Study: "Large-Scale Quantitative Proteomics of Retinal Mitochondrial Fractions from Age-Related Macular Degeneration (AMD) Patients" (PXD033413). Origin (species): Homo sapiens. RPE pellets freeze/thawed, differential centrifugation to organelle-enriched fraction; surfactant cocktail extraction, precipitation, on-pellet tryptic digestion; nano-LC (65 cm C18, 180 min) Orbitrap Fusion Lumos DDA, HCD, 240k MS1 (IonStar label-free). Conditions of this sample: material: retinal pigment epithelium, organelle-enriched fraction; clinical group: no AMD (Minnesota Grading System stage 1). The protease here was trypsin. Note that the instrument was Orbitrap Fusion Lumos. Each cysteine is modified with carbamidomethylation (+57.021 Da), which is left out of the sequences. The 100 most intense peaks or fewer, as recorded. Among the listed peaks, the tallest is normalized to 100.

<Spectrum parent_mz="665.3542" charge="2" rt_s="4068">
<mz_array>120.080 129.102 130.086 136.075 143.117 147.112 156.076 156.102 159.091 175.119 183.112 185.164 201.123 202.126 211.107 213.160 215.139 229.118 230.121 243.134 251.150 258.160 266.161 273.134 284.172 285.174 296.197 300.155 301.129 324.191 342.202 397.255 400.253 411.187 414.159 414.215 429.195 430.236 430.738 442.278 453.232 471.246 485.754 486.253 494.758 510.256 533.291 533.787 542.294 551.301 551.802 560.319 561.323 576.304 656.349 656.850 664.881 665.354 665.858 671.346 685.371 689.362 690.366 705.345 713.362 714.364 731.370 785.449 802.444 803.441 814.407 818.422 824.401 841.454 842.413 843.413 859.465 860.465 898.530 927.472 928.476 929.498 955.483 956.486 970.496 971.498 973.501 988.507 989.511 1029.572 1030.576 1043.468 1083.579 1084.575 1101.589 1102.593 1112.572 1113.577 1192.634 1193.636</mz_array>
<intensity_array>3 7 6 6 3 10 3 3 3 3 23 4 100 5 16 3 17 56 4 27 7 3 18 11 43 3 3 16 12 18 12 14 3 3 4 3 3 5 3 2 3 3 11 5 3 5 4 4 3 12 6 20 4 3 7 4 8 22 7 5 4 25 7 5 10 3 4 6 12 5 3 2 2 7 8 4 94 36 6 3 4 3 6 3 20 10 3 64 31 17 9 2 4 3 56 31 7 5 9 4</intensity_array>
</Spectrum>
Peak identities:
147.112	y1
284.172	y2
397.255	y3
560.319	y4
689.362	y5
802.444	y6
859.465	y7
430.236	y7^2
988.507	y8
494.758	y8^2
1101.589	y9
551.301	y9^2
229.118	b2
342.202	b3
471.246	b4
129.102	y1-H2O
130.086	y1-NH3
266.161	y2-H2O
671.346	y5-H2O
841.454	y7-H2O
970.496	y8-H2O
485.754	y8-H2O^2
1083.579	y9-H2O
542.294	y9-H2O^2
211.107	b2-H2O
324.191	b3-H2O
453.232	b4-H2O
510.256	b5-H2O
201.123	a2
656.349	precursor-H2O^2
665.354	precursor^2
185.164	internal VL-CO
213.160	internal VL
215.139	internal LE-CO
243.134	internal LE
251.150	internal LH
300.155	internal LEG
414.215	internal YLH
429.195	internal EGLE
136.075	Imm-Y
202.126	a2 M+1
230.121	b2 M+1
285.174	y2 M+1
430.738	y7^2 M+1
486.253	y8-H2O^2 M+1
551.802	y9^2 M+1
561.323	y4 M+1
656.850	precursor-H2O^2 M+1
665.858	precursor^2 M+1
690.366	y5 M+1
803.441	y6 M+1
860.465	y7 M+1
971.498	y8-H2O M+1
989.511	y8 M+1
1084.575	y9-H2O M+1
1102.593	y9 M+1
Possible peptides:
1) EVLEGLEYLHK	0.99
Modified residues: none; Elemental formula: C61H96N14O19; Calculated mass: 1328.6976 Da; Mass error: -2.8 ppm; Intensity explained: 80%; Bond coverage: 9 of 10; Observed mass: 1328.694 Da; Residues the ladder does not order: E1-V2